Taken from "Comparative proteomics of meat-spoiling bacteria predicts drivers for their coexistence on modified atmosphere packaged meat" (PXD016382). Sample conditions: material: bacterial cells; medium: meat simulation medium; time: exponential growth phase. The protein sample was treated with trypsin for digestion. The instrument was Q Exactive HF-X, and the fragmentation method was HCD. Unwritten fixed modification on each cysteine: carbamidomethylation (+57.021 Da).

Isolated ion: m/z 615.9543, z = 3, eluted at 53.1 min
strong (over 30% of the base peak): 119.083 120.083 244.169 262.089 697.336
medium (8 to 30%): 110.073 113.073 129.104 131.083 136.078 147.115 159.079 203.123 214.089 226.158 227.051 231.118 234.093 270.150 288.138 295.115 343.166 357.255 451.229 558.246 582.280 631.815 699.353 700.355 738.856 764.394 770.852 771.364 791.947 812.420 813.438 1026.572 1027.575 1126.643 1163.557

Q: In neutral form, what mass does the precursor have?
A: 1844.841 Da, found by subtracting 1.00728 from the m/z and multiplying the difference by 3.

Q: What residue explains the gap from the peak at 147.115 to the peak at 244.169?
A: A residue mass of 97.053, that of proline (P), matches the observed gap of 97.054.

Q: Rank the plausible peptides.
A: GTFM(ox)MVFDHYEDLPK
Posterior probability: 0.90
Alternatives: GTFMM(ox)VFDHYEDLPK, probability 0.05

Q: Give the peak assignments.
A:
y1	147.115
y2	244.169
y3	357.255
y6	764.394
y7^2	451.229
y9	1163.557
y9^2	582.280
y10^2	631.815
y11^2	697.336
y12^2	770.852
b2	159.079
y1-18	129.104
y2-18	226.158
y12-64^2	738.856
b3-18	288.138
a2	131.083
int MV-28	203.123
int MV	231.118
int FM(ox)	295.115
imm H	110.073
imm F	120.083
imm Y	136.078

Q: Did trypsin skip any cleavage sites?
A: Missed sites: 0.

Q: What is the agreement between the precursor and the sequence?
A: The mass error is +16.1 ppm, as the calculated m/z is 615.9444.

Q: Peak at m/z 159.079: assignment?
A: The ion b2 accounts for m/z 159.079: the first 2 residues (GT), charge 1+.

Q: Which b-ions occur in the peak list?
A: b2.